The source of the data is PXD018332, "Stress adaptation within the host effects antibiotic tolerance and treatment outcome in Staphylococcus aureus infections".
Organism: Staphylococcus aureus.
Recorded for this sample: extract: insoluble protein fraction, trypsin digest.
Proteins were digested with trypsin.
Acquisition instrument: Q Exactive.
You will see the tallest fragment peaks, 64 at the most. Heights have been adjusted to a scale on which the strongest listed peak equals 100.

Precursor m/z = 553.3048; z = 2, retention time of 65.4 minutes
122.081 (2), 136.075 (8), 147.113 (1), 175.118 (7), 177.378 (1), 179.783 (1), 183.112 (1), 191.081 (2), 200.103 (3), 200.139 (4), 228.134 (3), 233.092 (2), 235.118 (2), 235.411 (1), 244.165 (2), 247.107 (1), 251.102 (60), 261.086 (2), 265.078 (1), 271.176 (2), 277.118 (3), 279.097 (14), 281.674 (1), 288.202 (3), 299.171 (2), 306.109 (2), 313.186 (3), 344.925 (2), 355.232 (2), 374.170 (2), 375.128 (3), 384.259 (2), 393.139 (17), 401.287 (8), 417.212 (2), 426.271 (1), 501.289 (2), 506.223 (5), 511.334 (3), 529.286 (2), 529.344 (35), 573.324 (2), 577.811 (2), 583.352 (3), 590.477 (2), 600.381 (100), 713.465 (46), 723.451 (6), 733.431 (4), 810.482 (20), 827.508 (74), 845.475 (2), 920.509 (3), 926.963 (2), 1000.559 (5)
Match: DYNLAQLLR
Confidence in the match: 0.99
Formula: C49H80N14O15 | Monoisotopic mass: 1104.5928 Da | Error: +2.1 ppm | Bond coverage: 7 of 8 | Residues the ladder does not order: D1-Y2
Ion assignments: 175.118 (y1) | 288.202 (y2) | 401.287 (y3) | 529.344 (y4) | 600.381 (y5) | 713.465 (y6) | 827.508 (y7) | 279.097 (b2) | 393.139 (b3) | 506.223 (b4) | 271.176 (y2-NH3) | 384.259 (y3-NH3) | 511.334 (y4-H2O) | 583.352 (y5-NH3) | 810.482 (y7-NH3) | 261.086 (b2-H2O) | 375.128 (b3-H2O) | 251.102 (a2) | 200.103 (int. AQ) | 200.139 (int. NL-CO) | 228.134 (int. NL) | 299.171 (int. NLA) | 313.186 (int. LAQ) | 355.232 (int. QLL) | 426.271 (int. LAQL) | 136.075 (immonium Y)